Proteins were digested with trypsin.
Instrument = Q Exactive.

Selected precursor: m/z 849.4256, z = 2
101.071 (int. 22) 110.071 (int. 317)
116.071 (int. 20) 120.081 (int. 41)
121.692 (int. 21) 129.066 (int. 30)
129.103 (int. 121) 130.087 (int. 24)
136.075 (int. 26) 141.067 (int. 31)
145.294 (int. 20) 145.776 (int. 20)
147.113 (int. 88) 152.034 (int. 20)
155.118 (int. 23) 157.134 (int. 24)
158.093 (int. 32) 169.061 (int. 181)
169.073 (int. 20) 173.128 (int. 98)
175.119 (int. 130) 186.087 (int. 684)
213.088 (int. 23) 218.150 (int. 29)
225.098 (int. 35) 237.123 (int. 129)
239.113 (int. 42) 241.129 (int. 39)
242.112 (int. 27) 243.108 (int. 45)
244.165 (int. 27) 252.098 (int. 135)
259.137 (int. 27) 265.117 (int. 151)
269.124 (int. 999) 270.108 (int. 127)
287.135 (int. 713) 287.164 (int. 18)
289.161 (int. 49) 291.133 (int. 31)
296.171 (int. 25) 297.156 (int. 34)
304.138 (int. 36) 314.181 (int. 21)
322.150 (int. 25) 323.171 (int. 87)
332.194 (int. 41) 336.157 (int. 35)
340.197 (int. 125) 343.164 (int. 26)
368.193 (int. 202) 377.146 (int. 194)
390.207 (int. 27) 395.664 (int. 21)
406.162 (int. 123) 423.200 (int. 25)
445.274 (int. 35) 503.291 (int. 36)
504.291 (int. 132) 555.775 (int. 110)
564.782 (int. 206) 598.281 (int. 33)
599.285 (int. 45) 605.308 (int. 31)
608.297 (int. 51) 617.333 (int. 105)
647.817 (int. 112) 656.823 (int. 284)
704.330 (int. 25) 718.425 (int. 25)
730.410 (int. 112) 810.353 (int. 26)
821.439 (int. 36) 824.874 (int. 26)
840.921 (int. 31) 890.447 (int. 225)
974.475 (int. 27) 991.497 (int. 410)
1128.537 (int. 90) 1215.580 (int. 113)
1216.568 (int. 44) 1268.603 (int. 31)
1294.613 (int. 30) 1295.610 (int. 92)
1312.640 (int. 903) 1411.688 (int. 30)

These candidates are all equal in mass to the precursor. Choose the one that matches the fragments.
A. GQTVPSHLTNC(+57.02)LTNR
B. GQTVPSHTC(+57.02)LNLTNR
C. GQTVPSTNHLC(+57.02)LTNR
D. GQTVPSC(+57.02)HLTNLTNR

Answer: B, GQTVPSHTC(+57.02)LNLTNR. b and y ion matches: 15 for A, 18 for B, 14 for C and 15 for D.

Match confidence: 0.99
Annotated peaks:
269.124: b3-H2O
1312.640: y11
287.135: b3
186.087: b2
991.497: y8
110.071: imm H
656.823: y11++
890.447: y7
564.782: y9++
368.193: b4-H2O
169.061: b2-NH3
175.119: y1
270.108: b3-NH3
1215.580: y10
647.817: y11-H2O++
730.410: y6
555.775: y9-H2O++
617.333: y5
1295.610: y11-NH3
1128.537: y9
608.297: y10++
289.161: y2
599.285: y10-H2O++
239.113: internal HT
503.291: y4
304.138: internal PSH-H2O
225.098: internal SH
598.281: b11++
158.093: a2
840.921: prec-NH3++
1411.688: y12
1294.613: y11-H2O
390.207: y3
974.475: y8-NH3
259.137: a3
423.200: internal PSHT
322.150: internal PSH
101.071: imm Q